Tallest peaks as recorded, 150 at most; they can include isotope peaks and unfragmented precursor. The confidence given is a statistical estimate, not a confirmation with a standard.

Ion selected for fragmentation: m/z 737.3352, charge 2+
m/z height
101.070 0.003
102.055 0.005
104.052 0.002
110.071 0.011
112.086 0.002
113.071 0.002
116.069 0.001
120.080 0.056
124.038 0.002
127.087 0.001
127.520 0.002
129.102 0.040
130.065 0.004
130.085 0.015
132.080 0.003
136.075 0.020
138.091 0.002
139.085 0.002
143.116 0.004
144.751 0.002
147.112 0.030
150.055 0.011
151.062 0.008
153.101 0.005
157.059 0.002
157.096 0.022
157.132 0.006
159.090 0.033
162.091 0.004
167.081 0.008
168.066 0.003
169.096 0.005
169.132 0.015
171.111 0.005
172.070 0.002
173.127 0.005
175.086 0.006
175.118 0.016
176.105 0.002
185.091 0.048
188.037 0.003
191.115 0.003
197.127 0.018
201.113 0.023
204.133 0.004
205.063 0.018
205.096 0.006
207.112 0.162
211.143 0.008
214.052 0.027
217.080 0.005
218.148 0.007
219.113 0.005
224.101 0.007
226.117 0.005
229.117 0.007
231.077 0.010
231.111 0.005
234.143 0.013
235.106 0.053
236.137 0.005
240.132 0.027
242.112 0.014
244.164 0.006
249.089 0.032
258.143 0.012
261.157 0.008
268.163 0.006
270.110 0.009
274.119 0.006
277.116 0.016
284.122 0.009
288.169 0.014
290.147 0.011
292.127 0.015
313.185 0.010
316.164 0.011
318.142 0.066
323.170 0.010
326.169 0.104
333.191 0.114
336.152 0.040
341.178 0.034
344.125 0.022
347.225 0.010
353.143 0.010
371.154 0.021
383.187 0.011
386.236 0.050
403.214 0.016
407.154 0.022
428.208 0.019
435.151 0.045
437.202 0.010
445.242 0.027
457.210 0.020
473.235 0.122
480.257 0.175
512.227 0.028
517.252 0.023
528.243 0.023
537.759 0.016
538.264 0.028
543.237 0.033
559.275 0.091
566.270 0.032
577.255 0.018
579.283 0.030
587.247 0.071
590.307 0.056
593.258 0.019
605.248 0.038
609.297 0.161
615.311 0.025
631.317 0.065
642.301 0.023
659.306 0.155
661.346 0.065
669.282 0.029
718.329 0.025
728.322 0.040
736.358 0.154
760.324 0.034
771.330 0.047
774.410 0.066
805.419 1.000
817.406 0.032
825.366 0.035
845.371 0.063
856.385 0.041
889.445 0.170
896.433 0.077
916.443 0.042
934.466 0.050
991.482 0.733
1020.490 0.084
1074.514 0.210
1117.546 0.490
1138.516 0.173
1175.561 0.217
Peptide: SFTM[Oxidation]GEPVEFWK (prob. 99%)
Elemental formula: C69H96N14O20S
Calculated monoisotopic mass: 1472.6646 Da
Mass error: -5.9 ppm
Bond coverage: 9 of 11
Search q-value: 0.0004
Neutral mass: 1472.656 Da
Order not fixed by the main ion series: S1-F2, P7-V8
Ion assignments: 805.419 is y6, 991.482 is y8, 1175.561 is y10-CH4SO, 1074.514 is y9-CH4SO, 480.257 is y3, 1138.516 is y9, 207.112 is a2, 609.297 is y4, 473.235 is int(PVEF), 333.191 is y2, 326.169 is int(EPV), 318.142 is b3-H2O, 120.080 is F immonium, 235.106 is b2, 934.466 is y7, 435.151 is int(TM[Oxidation]GE), 916.443 is y7-H2O, 336.152 is b3, 728.322 is prec-H2O^2+, 129.102 is y1-H2O, 159.090 is W immonium, 249.089 is int(TM[Oxidation]), 147.112 is y1, 197.127 is int(PV), 205.063 is int(M[Oxidation]G), 277.116 is int(EF), 403.214 is y6^2+, 130.085 is y1-NH3, 169.132 is int(PV-CO), 316.164 is y2-NH3, 383.187 is int(GEPV), 231.077 is int(TM[Oxidation]-H2O), 284.122 is int(GEP), 229.117 is int(VE), 102.055 is E immonium, 104.052 is M immonium

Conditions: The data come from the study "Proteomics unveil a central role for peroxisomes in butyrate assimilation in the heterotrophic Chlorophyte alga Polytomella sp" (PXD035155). The sample was taken from Polytomella sp. SAG 198.80. The sample: strain: SAG 198.80; material: cells; medium: HAP medium with acetate (1 gC/L); time: exponential growth phase. Proteins were subjected to digestion with trypsin. Recorded on Q Exactive HF.